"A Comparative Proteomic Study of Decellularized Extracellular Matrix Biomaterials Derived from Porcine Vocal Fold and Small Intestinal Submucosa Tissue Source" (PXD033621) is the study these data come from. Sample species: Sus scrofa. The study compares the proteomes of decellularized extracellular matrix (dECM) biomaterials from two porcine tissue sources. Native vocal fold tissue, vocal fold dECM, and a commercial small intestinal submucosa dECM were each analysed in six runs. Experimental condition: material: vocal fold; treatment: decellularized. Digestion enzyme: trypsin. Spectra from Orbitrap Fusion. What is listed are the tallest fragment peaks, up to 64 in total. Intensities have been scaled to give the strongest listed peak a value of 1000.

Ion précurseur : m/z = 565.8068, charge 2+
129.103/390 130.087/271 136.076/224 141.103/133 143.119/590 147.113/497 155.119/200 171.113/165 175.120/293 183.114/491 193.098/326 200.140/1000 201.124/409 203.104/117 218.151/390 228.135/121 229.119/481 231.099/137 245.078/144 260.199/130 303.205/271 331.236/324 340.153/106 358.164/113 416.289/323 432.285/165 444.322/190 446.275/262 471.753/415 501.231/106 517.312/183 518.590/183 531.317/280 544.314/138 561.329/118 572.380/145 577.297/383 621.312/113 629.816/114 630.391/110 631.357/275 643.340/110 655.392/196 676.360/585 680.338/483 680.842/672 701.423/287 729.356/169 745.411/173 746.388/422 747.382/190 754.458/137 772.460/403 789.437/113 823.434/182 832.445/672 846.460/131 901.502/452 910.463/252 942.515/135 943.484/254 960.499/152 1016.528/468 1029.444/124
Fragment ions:
y1 +K	147.113
y3 +GV	303.205
y4 +I	416.289
y5 +D	531.317
y6 +V	630.391
y7 +D	745.411
y8 +S	832.445
y9 +Q	960.499
b2 +GL	171.113
b5 +QSD	501.231
y1-H2O	129.103
y1-NH3	130.087
y9-NH3	943.484
y9-H2O 2+	471.753
a2	143.119
Candidates: {"GLQSDVDIGVK": "99%"}
Mods: none; Calculated monoisotopic mass: 1129.5979 Da; Neutral mass: 1129.599 Da
Likely also present: LDEAEQLALK [z=2] - b2 229.119, y2 260.199, y3 331.236, b3 358.164, y4 444.322, y5 572.380, y6 701.423, y7 772.460, y8 901.502, y9 1016.528